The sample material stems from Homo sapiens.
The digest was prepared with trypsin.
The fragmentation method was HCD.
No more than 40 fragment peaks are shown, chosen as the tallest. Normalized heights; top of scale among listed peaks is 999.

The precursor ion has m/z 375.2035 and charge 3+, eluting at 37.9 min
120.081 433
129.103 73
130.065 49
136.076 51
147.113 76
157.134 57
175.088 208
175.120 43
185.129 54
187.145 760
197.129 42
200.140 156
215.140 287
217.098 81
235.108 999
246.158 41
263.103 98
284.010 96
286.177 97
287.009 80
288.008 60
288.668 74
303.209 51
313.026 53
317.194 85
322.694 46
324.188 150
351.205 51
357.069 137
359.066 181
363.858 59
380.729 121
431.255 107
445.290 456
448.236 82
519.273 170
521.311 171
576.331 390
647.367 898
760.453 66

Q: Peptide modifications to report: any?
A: Modifications to report: none.

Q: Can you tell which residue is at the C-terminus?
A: It is lysine (K).

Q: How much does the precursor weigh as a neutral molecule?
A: It is 1122.589 Da, since (m/z − 1.00728) × 3 gives that value.

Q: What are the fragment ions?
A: 147.113 y1, 445.290 y4, 576.331 y5, 288.668 y5++, 647.367 y6, 324.188 y6++, 760.453 y7, 380.729 y7++, 431.255 y8++, 263.103 b2, 129.103 y1-H2O, 235.108 a2, 157.134 int LA-CO, 185.129 int LA, 187.145 int TL-CO, 197.129 int TL-H2O, 215.140 int TL, 286.177 int TLA, 120.081 imm F

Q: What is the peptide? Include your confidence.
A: DFTLAMAARK
Match probability: 0.99

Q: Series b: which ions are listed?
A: b2.

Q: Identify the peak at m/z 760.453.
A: The peak at m/z 760.453 is assigned to y7, which represents the last 7 residues (LAMAARK), charge 1+.

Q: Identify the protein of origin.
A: Olfactomedin-like protein 3 (OLFML3, Q9NRN5), residues 188 to 197.

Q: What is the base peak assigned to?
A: The ion observed at m/z 235.108 is a2. It represents the first 2 residues (DF), charge 1+, minus CO.